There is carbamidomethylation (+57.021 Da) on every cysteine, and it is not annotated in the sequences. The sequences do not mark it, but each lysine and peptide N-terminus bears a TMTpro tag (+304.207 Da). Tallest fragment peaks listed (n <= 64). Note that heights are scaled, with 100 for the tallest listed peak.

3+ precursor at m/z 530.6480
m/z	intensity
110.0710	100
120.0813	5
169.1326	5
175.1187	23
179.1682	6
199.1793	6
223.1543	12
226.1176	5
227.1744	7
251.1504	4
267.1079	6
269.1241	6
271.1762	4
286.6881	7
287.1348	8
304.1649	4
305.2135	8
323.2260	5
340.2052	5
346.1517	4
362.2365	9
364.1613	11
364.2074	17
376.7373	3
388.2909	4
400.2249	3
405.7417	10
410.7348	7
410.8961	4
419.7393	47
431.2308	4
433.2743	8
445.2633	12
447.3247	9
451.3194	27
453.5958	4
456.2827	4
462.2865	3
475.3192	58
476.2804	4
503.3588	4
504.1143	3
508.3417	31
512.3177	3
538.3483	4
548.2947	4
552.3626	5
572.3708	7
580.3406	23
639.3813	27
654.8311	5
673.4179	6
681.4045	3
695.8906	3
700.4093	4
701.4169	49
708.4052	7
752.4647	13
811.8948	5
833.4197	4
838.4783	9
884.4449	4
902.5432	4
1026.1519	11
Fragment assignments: 451.32 = y1 +K, 508.34 = y2 +G, 639.38 = y3 +M, 752.46 = y4 +L, 376.74 = y4^2+, 445.26 = y5^2+ +H, 362.24 = b1 +G, 475.32 = b2 +I, 572.37 = b3 +P, 701.42 = b4 +E, 838.48 = b5 +H, 419.74 = b5^2+, 476.28 = b6^2+ +L, 410.73 = b5-H2O^2+, 447.32 = a2, 673.42 = a4, 223.15 = int HL-CO, 251.15 = int HL, 267.11 = int EH, 346.15 = int PEH-H2O, 364.16 = int PEH, 110.07 = H immonium, 305.21 = whole tag
Ranked matches:
#1 GIPEHLMGK (0.99)
Monoisotopic mass: 1588.9256 Da; Mass error: -2.2 ppm; Share of listed intensity explained: 65%; Bonds covered: 8 of 8; Protein match: Lysine-specific demethylase 3B (KDM3B, Q7LBC6); Protein positions: 836-844; Taxon: Homo sapiens; Neutral mass: 1588.922 Da; Order not shown by the fragments: none

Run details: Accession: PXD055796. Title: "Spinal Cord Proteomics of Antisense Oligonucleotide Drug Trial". In terms of species, the sample is from Homo sapiens. Digestion enzyme: trypsin. The measurements used Orbitrap Astral as the mass spectrometer and HCD for fragmentation.